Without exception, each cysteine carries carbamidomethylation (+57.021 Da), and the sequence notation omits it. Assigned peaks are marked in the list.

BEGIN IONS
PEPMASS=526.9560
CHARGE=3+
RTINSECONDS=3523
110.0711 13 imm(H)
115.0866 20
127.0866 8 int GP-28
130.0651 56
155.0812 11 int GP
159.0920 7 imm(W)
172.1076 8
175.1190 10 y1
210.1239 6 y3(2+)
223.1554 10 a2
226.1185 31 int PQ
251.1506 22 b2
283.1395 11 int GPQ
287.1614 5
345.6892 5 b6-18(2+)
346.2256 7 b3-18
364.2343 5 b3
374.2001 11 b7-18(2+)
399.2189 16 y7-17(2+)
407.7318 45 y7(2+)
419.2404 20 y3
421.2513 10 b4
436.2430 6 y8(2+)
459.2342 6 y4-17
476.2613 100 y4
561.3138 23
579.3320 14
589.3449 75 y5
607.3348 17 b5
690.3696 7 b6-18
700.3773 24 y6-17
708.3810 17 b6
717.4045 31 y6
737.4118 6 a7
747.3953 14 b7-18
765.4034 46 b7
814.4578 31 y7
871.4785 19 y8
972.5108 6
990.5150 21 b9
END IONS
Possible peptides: {"HLLGWTGPQIGPFR": "very strong"}
Mods: none
Elemental formula: C75H111N21O17
Theoretical neutral mass: 1577.8467 Da
Precursor mass error: -0.3 ppm
Backbone bonds with an ion: 11 of 13
Order taken from the database: H1-L2, P12-F13

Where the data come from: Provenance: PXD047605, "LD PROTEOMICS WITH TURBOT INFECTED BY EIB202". organism=Scophthalmus maximus. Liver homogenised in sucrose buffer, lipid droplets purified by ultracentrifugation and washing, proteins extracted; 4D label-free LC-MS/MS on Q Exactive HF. Experimental condition: material: liver lipid droplets; time: 48 hours post-injection; treatment: PBS injection (control). Protease used: trypsin. Setup: Q Exactive HF, HCD.